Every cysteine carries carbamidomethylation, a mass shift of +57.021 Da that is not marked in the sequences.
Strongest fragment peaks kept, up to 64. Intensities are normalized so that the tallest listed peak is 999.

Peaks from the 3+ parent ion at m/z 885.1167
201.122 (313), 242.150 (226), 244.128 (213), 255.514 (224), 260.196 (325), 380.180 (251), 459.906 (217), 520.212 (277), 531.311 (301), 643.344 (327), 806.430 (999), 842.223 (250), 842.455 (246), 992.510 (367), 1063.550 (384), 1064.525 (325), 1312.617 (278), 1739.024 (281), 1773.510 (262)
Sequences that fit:
- FDPLGLAQVGSEQTFAWFQAAELK (strong)
Mods: none
Formula: C124H181N29O36
Monoisotopic mass: 2652.3224 Da
Error: +2.2 ppm
Explained intensity: 56%
Cleavages seen: 7 of 23
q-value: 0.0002
Fragment annotation: 242.150 [int GLA] | 244.128 [int VGS] | 260.196 [y2] | 531.311 [y5] | 643.344 [b6] | 806.430 [y7] | 842.455 [b8] | 992.510 [y8] | 1063.550 [y9]

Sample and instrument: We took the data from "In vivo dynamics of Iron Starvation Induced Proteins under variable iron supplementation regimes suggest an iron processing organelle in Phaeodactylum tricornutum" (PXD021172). The biological material was derived from Phaeodactylum tricornutum. The sample: material: cells. Protein cleavage by trypsin. Acquired on Q Exactive Plus.